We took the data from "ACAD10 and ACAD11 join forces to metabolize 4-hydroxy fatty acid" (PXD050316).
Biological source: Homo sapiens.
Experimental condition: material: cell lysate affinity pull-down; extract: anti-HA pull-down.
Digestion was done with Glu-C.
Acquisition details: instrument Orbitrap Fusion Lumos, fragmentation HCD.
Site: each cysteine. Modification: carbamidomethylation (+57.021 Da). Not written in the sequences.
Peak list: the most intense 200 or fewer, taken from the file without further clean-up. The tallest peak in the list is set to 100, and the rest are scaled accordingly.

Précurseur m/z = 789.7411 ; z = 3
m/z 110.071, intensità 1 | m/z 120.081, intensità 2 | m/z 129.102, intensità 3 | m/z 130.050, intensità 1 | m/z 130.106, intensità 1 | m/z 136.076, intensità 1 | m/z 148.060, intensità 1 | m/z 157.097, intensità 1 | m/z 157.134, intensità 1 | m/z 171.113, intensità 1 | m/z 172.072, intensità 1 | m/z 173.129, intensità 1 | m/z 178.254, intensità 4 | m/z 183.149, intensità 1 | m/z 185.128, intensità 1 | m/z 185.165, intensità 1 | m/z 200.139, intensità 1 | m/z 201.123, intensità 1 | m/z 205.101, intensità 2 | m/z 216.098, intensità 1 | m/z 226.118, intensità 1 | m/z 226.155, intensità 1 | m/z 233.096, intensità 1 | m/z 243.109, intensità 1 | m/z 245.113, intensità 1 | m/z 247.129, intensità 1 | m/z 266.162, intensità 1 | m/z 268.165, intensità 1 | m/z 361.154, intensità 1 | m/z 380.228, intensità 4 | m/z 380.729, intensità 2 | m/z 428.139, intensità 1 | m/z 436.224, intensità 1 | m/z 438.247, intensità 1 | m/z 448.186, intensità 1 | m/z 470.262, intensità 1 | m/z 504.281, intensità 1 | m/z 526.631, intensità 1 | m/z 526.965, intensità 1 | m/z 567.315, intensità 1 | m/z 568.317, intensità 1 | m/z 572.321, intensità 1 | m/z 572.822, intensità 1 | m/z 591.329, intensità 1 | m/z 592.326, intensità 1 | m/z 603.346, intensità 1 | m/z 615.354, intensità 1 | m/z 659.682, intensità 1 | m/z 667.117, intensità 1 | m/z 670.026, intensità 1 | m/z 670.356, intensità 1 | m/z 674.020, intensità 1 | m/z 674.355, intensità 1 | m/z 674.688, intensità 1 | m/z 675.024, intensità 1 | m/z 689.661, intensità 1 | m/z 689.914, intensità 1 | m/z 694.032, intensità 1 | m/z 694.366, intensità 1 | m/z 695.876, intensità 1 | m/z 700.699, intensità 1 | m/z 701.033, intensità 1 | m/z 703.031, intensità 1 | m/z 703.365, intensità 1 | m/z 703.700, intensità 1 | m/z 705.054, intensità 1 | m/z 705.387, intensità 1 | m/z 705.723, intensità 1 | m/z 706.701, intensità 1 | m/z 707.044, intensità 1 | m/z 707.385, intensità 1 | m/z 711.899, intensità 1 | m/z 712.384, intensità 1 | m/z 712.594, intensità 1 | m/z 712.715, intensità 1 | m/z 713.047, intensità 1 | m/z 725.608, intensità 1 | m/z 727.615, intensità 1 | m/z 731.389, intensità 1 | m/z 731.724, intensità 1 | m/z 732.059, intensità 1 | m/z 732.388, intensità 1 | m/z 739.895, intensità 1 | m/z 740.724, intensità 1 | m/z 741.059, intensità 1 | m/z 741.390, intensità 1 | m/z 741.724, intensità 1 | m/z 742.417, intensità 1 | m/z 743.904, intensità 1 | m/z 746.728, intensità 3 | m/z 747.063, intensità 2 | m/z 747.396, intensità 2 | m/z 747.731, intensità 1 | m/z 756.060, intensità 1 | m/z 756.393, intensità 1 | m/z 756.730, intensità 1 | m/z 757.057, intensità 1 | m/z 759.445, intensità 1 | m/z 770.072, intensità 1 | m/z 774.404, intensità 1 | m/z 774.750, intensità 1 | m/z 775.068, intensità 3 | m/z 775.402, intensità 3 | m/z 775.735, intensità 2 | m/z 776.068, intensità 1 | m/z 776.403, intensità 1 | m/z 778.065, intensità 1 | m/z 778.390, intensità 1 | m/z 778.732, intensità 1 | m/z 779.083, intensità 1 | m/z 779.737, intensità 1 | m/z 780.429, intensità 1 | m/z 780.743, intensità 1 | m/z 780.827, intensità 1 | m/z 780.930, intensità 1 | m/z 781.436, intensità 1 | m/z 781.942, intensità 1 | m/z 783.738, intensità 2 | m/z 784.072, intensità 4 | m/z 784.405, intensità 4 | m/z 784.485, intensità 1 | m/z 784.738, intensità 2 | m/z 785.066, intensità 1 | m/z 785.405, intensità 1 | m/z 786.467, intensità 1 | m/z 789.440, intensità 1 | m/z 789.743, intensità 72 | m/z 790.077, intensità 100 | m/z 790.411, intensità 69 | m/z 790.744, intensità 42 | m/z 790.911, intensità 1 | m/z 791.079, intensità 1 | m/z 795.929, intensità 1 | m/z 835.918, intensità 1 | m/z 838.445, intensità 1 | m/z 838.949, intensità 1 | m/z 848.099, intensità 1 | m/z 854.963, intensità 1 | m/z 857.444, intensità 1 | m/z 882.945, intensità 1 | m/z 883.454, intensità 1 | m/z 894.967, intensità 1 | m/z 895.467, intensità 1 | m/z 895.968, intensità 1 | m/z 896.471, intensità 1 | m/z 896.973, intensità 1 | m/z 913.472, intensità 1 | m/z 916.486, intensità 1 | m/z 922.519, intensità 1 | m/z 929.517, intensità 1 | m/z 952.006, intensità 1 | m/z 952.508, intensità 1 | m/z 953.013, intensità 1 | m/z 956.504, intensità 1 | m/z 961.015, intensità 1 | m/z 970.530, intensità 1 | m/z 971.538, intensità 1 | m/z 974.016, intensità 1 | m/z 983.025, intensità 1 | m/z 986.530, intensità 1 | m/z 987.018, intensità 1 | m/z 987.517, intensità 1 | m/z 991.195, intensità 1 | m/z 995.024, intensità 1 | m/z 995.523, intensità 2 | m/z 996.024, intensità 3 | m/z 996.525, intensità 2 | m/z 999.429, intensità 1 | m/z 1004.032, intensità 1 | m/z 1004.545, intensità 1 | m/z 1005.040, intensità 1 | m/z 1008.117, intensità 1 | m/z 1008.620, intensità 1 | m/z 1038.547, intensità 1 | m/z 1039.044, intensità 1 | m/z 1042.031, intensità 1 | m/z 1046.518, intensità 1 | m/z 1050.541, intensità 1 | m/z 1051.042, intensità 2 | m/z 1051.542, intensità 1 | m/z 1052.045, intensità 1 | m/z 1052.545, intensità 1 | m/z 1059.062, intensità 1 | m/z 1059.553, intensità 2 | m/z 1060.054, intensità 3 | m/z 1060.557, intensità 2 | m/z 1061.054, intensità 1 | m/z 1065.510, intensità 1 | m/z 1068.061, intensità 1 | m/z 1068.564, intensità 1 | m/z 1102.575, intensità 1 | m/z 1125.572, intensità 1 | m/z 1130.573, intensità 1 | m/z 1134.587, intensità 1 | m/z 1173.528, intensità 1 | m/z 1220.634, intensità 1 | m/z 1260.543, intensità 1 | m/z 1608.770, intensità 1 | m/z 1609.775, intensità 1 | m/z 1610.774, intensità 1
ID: TMQSLNDRLASYLDRVRSLE
How sure: 0.90
Modified residues: none | Precursor error: +0.1 ppm | Share of listed intensity explained: 82% | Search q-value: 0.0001 | From protein: Keratin, type I cytoskeletal 18 (KRT18, P05783) | Position in protein: 83-102 | Residues whose order the peaks leave open: L5-D14, R17-L19
Fragment annotation: 130.05 -> y1-H2O; 136.08 -> immonium Y; 148.06 -> y1; 205.10 -> a2; 233.10 -> b2; 361.15 -> b3; 380.23 -> y6++; 380.73 -> y6++ iso1; 448.19 -> b4; 504.28 -> y4; 603.35 -> y5; 742.42 -> y6-NH3; 756.06 -> y19+++; 756.39 -> y19+++ iso1; 756.73 -> y19+++ iso2; 757.06 -> y19+++ iso3; 759.45 -> y6; 780.43 -> y13-H2O++; 780.93 -> y13-NH3++; 781.44 -> y13-NH3++ iso1; 781.94 -> y13-NH3++ iso2; 783.74 -> p-H2O+++; 784.07 -> p-NH3+++; 784.41 -> p-NH3+++ iso1; 784.74 -> p-NH3+++ iso2; 785.07 -> p-NH3+++ iso3; 789.74 -> p+++; 790.08 -> p+++ iso1; 790.41 -> p+++ iso2; 790.74 -> p+++ iso3; 838.45 -> y14-NH3++; 838.95 -> y14-NH3++ iso1; 857.44 -> y7-NH3; 882.95 -> b15++; 883.45 -> b15++ iso1; 894.97 -> y15-H2O++; 895.47 -> y15-NH3++; 895.97 -> y15-NH3++ iso1; 896.47 -> y15-NH3++ iso2; 896.97 -> y15-NH3++ iso3; 952.01 -> y16-NH3++; 952.51 -> y16-NH3++ iso1; 953.01 -> y16-NH3++ iso2; 970.53 -> y8-NH3; 995.02 -> y17-H2O++; 995.52 -> y17-NH3++; 996.02 -> y17-NH3++ iso1; 996.53 -> y17-NH3++ iso2; 1004.03 -> y17++; 1059.06 -> y18-H2O++; 1059.55 -> y18-NH3++; 1060.05 -> y18-NH3++ iso1; 1060.56 -> y18-NH3++ iso2; 1061.05 -> y18-NH3++ iso3; 1068.06 -> y18++; 1068.56 -> y18++ iso1; 1220.63 -> y10-NH3; 1608.77 -> b14; 1609.78 -> b14 iso1; 1610.77 -> b14 iso2